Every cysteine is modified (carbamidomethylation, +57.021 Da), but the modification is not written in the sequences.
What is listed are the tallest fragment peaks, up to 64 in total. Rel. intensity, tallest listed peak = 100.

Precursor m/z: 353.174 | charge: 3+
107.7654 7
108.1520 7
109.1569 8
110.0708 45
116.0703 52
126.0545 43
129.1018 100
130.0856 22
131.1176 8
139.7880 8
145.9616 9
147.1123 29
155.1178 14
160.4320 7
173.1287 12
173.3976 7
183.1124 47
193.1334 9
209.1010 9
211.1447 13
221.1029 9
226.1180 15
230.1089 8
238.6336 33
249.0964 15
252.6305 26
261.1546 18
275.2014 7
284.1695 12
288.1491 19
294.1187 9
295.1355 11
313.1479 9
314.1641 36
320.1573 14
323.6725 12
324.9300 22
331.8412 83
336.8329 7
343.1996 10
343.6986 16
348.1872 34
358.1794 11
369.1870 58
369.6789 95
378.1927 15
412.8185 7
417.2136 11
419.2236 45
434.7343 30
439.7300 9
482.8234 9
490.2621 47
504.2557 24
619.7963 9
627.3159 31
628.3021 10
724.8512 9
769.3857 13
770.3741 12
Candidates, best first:
- [Acetyl]-M[Oxidation]LQHAASNK, very high, 99%
Chemical formula: C43H72N14O15S
Calculated monoisotopic mass: 1056.5022 Da
Cleavages seen: 8 of 8
Source protein: Ras GTPase-activating-like protein IQGAP1 (IQGAP1, P46940)
Measured neutral mass: 1056.500 Da
Stretches of unproven order: none
Matched peaks:
* 110.0708 = Imm-H
* 129.1018 = y1-H2O
* 130.0856 = y1-NH3
* 147.1123 = y1
* 261.1546 = y2
* 314.1641 = y6(2+)
* 331.8412 = prec-CH4SO(3+)
* 348.1872 = y3
* 369.1870 = y7-H2O(2+)
* 369.6789 = y7-NH3(2+)
* 378.1927 = y7(2+)
* 419.2236 = y4
* 434.7343 = y8(2+)
* 490.2621 = y5
* 504.2557 = b4-CH4SO
* 627.3159 = y6

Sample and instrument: Derived from Homo sapiens. The peptides come from proteins digested with trypsin. Note that fragmentation was by HCD.